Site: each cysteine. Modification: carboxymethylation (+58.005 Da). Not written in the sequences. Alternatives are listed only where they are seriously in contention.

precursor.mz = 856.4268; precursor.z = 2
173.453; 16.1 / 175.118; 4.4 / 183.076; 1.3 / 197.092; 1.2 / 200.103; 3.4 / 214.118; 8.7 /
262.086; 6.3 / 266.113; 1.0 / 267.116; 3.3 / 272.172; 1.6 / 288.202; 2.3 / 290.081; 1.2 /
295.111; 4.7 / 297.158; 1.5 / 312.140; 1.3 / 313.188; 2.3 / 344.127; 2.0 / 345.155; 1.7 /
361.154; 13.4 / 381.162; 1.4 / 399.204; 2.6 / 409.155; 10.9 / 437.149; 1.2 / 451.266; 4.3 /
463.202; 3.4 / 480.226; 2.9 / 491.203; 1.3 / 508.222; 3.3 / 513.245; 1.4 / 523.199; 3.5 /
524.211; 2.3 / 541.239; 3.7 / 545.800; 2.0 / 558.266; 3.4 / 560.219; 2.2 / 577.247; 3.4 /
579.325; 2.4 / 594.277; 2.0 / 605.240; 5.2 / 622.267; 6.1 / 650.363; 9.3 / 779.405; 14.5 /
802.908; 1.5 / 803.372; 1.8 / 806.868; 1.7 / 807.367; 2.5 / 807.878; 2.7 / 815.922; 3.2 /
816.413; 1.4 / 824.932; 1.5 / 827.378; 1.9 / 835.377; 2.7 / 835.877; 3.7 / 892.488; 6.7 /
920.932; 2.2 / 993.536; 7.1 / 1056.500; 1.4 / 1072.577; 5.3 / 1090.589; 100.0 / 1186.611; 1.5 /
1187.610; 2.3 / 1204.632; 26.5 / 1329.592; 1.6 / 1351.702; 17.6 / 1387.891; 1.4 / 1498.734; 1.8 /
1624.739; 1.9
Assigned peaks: 175.118 [y1], 288.202 [y2], 451.266 [y3], 579.325 [y4], 650.363 [y5], 779.405 [y6], 892.488 [y7], 993.536 [y8], 1090.589 [y9], 545.800 [y9 2+], 1204.632 [y10], 1351.702 [y11], 1498.734 [y12], 214.118 [b2], 361.154 [b3], 508.222 [b4], 622.267 [b5], 1072.577 [y9-H2O], 1186.611 [y10-H2O], 1187.610 [y10-NH3], 197.092 [b2-NH3], 297.158 [b3-CH4SO], 344.127 [b3-NH3], 558.266 [b5-CH4SO], 605.240 [b5-NH3], 480.226 [a4], 200.103 [AQ internal], 262.086 [NM(+15.99) internal], 267.116 [M(+15.99)F-CO internal], 295.111 [M(+15.99)F internal], 409.155 [NM(+15.99)F internal], 523.199 [NM(+15.99)FN internal]
Suggested sequence: VNM(+15.99)FNPTLEAQYIR [0.99]
Modifications: oxidation on M3
Formula: C76H118N20O23S
Monoisotopic mass: 1710.8399 Da
Mass error: -0.5 ppm
Intensity explained: 77%
Source protein: Lactadherin (Mfge8, Q3TDU5)
Residues: 234-247
Organism: Mus musculus
Residues whose order the peaks leave open: V1-N2

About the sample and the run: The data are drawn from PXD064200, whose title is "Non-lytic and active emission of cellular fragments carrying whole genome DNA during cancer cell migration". The sample was obtained from Mus musculus. The enzyme used for digestion was trypsin. Analysis was carried out on Orbitrap Fusion.